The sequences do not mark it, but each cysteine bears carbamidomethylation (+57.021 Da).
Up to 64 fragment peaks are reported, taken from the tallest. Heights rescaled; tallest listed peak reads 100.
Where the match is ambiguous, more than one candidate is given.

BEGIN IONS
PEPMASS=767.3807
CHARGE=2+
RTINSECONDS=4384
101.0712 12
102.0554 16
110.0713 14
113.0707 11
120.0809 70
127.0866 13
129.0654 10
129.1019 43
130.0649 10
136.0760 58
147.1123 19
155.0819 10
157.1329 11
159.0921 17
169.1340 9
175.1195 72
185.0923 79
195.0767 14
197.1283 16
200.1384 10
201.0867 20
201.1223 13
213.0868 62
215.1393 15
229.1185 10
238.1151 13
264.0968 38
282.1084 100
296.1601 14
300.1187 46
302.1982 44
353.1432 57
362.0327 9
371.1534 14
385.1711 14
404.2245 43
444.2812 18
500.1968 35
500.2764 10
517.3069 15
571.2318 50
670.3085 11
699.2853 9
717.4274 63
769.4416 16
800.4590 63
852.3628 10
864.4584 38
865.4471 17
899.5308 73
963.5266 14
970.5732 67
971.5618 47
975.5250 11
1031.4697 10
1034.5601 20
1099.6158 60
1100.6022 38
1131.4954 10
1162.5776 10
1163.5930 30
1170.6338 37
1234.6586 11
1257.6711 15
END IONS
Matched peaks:
Imm-Q	101.0712
Imm-E	102.0554
y1	175.1195
a2	185.0923
b2-H2O	195.0767
int. LT-H2O	197.1283
int. AE	201.0867
int. SL	201.1223
b2	213.0868
int. LT	215.1393
b3-H2O	282.1084
b3	300.1187
b4-H2O	353.1432
b4	371.1534
int. PSAE	385.1711
y3	404.2245
b5	500.1968
y4-NH3	500.2764
y4	517.3069
b6	571.2318
b7	670.3085
y6	717.4274
y7-CH4SO	800.4590
y7	864.4584
y8-CH4SO	899.5308
y8	963.5266
y9	1034.5601
y10	1163.5930
y11	1234.6586
y12-CH4SO	1257.6711
Top candidate: DPSAEAVM[Oxidation]SLLTQR (very strong)
PTMs: oxidation on M8; Chemical formula: C63H108N18O24S; Monoisotopic mass: 1532.7505 Da; Intensity explained: 57%; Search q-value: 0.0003; Protein match: Nudix hydrolase domain-containing protein (PTTT1_LOCUS1639, A0A8J9WZC2); Location: 72-85; Species: Phaeodactylum tricornutum; Measured neutral mass: 1532.747 Da

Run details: Sample origin: Phaeodactylum tricornutum. Conditions of this sample: strain: Pt1 CCMP2561; material: cells; time: 7 days. Protease used: trypsin. Setup: Q Exactive HF, HCD.